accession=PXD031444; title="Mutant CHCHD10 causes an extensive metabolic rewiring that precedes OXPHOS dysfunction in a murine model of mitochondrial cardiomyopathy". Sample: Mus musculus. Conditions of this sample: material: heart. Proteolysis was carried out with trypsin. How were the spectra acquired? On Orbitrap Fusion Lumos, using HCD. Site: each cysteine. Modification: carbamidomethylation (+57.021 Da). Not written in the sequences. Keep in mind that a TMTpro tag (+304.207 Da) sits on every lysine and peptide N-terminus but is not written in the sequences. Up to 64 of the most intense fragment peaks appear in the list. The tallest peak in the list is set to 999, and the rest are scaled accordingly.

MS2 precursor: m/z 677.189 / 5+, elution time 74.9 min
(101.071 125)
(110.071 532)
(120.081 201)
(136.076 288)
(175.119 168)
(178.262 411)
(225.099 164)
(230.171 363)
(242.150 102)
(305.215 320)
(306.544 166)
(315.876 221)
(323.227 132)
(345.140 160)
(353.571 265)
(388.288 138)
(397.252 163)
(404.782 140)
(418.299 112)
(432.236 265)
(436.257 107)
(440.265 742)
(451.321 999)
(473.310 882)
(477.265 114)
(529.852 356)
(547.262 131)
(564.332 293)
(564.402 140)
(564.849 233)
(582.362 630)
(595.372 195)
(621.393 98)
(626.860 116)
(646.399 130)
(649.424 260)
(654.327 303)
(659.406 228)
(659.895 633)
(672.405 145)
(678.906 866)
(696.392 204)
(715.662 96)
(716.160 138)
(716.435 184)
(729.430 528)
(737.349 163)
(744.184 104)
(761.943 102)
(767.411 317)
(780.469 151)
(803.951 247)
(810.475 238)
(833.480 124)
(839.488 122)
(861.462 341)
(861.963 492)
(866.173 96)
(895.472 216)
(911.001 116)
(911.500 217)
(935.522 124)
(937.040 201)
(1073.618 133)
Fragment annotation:
ion	m/z
y1	451.321
b6 2+	678.906
y2	582.362
imm. H	110.071
y3	729.430
tag ion	305.215
imm. Y	136.076
b13 3+	810.475
b4 2+	564.849
internal PEK	659.406
b3	696.392
imm. F	120.081
b9 3+	672.405
b14 3+	839.488
y5 2+	477.265
b1	418.299
b5 2+	621.393
Peptide candidates:
#1 LYDKIDPEKLSVN[+0.9840]SHFMK (prob. 85%)
#2 LYDKIDPEKLSVNSHFMK picked at isotope +1 (prob. 10%)
PTMs: deamidation on N13 | Formula: C130[13C]28H253N27[15N]8O42S | Theoretical neutral mass: 3380.9160 Da | Explained intensity: 35% | Cleavages seen: 11 of 17 | Protein: Acyl carrier protein, mitochondrial (Ndufab1, Q9CR21) | Protein positions: 89-106 | Species: Mus musculus | Measured neutral mass: 3380.909 Da | Residues the ladder does not order: Y2-D3, P7-K9, L10-N13